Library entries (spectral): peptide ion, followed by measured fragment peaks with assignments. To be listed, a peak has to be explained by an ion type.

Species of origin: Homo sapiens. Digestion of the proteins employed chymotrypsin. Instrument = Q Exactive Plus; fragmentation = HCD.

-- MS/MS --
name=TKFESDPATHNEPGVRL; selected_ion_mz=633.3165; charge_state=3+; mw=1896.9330
  peak_mz      Int. annotation
-----------------------------
  110.071        17    imm(H)
  120.081        16    imm(F)
  141.102         4 internal-PA-CO
  169.097         7 internal-PA
  212.139        15    b2-H2O
  213.123         5    b2-NH3
  230.149        47        b2
  249.123        12 internal-FE-CO
  270.143         5 internal-PAT
  277.117        14 internal-FE
  359.206         5    b3-H2O
  377.217        16        b3
  461.247        16      y8++
  479.176         7 internal-FESD
  506.254         5        b4
  511.770        11      y9++
  541.345        47        y5
  586.811        12 y11-H2O++
  587.309        12 y11-NH3++
  595.816       100     y11++
  599.635         6    y16+++
  627.315         3  p-H2O+++
  650.284         7 internal-PATHNE
  653.331         8     y12++
  670.389        13        y6
  679.304         4     b12++
  690.304         4    b6-H2O
  696.844        19     y13++
  708.317        14        b6
  752.362         7 y14-H2O++
  761.366        21     y14++
  784.429        28        y7
  825.890         7 y15-H2O++
  826.390         9 y15-NH3++
  834.899        73     y15++
  921.487        18        y8
  977.449         4        b9
 1022.532        11        y9
 1190.625        14       y11
Assignment confidence: very high

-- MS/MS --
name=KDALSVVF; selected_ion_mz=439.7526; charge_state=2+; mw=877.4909
  peak_mz      Int. annotation
-----------------------------
  120.081       100    imm(F)
  166.086        80        y1
  173.129         6 internal-LS-CO
  187.108         4 internal-SV
  201.123         4 internal-LS
  226.118         3    b2-H2O
  244.129         8        b2
  265.154         6        y2
  315.165         3        b3
  357.213         3      b7++
  428.252         5        b4
  497.269         5    b5-H2O
  515.282         7        b5
  586.356         8        a6
  596.342         8    b6-H2O
  614.350        29        b6
  695.410         3    b7-H2O
  713.418        11        b7
Assignment confidence: high
Competing matches: KDLGVTVF - very low

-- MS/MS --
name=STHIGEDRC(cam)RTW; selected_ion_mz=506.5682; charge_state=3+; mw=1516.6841
  peak_mz      Int. annotation
-----------------------------
  110.070        52    imm(H)
  159.091         6    imm(W)
  161.092        12        a2
  189.087         7        b2
  223.155        12 internal-HI-CO
  239.115         5 internal-TH
  251.150         9 internal-HI
  308.135         8    b3-H2O
  326.145        20        b3
  389.692        16      y5++
  439.225         3        b4
  443.874        90    y10+++
  447.202        30      y6++
  477.557        14    y11+++
  500.563         7  p-H2O+++
  540.237        71      y8++
  588.269         5  y9-NH3++
  596.779       100      y9++
  622.272         3        y4
  656.302         4 y10-H2O++
  656.797         6 y10-NH3++
  665.309        62     y10++
 1062.438         4    y8-NH3
Assignment confidence: very high